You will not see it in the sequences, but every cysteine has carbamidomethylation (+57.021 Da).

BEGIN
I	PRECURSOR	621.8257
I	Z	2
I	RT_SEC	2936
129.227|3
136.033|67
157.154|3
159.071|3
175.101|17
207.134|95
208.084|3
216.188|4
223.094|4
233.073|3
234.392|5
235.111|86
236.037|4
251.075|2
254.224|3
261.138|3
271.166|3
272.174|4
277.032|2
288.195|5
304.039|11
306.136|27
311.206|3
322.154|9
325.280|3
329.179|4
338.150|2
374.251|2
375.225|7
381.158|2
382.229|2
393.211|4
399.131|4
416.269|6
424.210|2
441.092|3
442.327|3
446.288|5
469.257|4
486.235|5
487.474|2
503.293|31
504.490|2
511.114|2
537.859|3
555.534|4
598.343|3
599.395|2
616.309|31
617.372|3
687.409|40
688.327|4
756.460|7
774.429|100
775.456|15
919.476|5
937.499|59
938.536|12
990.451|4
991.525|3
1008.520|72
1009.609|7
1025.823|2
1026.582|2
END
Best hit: AYAYSALSQIR
Reliability: very strong, 99%
Formula: C56H87N15O17 | Calculated mass: 1241.6404 Da | Precursor error: -2.9 ppm | Share of listed intensity explained: 54% | Cleavages seen: 7 of 10 | Protein: Ragulator complex protein LAMTOR1 (LAMTOR1, Q6IAA8) | Location: 137-147 | Taxon: Homo sapiens | Cleavage: one end was not made by the enzyme | Order taken from the database: A1-Y2, A6-L7, I10-R11
Peak identities:
  235.111 b2
  271.166 y2-NH3
  288.195 y2
  306.136 b3
  329.179 int(LSQ)
  416.269 y3
  469.257 y8^2
  503.293 y4
  598.343 y5-H2O
  687.409 y6
  756.460 y7-H2O
  774.429 y7
  919.476 y8-H2O
  937.499 y8
  991.525 y9-NH3
  1008.520 y9

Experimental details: The sample comes from Homo sapiens. Sample conditions: run type: fraction series; strain: HCCLM3; material: cultured cells; health: hepatocellular carcinoma; medium: DMEM with 10% fetal bovine serum; extract: whole-cell lysate tryptic peptides, high-pH reversed-phase fractionated; fraction: 5. Digestion protease: trypsin. Precursors were fragmented using HCD; instrument: Q Exactive HF.